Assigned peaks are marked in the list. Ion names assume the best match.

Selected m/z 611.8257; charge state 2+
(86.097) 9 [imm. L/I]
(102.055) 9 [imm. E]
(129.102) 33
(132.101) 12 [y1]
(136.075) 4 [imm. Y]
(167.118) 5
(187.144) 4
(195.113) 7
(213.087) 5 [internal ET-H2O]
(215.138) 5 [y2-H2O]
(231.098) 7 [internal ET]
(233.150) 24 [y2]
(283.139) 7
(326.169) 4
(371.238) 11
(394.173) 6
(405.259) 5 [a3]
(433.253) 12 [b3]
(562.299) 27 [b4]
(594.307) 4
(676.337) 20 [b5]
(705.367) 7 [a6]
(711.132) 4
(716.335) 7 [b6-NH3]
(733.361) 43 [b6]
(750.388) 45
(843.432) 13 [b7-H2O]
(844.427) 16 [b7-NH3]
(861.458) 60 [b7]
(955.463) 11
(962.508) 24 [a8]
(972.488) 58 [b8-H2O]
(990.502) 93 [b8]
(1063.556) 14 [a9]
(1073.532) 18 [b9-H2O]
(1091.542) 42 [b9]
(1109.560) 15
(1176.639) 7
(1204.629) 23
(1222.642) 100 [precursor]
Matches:
1) RYLENGKETL: 0.99
Formula: C53H87N15O18
Error: +1.2 ppm
Intensity explained: 77%

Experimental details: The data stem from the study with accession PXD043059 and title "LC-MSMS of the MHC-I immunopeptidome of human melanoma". Species of origin: Homo sapiens. Sample details: extract: MHC class I immunoprecipitated peptides. No protease digestion was performed before the peptides were measured. Instrument = orbitrap.